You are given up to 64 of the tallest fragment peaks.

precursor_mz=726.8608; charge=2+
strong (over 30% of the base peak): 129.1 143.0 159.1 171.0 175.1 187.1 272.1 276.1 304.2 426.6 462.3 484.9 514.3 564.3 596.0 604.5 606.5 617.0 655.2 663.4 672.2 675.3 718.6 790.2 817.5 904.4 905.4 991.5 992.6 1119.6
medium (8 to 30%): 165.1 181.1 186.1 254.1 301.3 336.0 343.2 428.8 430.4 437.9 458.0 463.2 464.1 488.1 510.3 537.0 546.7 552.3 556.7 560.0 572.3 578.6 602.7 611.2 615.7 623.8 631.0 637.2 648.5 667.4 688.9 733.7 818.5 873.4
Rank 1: SVM[Oxidation]QSSGGVTQSLR, firm
Modifications: oxidation on M3 | Chemical formula: C57H101N19O23S | Precursor mass error: +2.2 ppm | Taxon: Mus musculus | Order taken from the database: S1-V2, G7-V9, T10-L13
Assigned peaks:
  175.1 y_1+
  604.5 y_5+
  817.5 y_8+
  904.4 y_9+
  991.5 y_10+
  1119.6 y_11+
  187.1 b_2+
  462.3 b_4+
  675.3 b_7-H2O+
  159.1 a_2+
  818.5 y_8+ isotope
  905.4 y_9+ isotope
  992.6 y_10+ isotope

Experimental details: organism=Mus musculus. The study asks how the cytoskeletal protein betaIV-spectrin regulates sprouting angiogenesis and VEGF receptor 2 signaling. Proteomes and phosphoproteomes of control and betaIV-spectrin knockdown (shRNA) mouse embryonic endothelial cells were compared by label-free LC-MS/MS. Recorded for this sample: material: endothelial cells. What were the spectra measured on? Orbitrap Fusion Lumos. The fragment scans are low resolution (about ±0.5 m/z).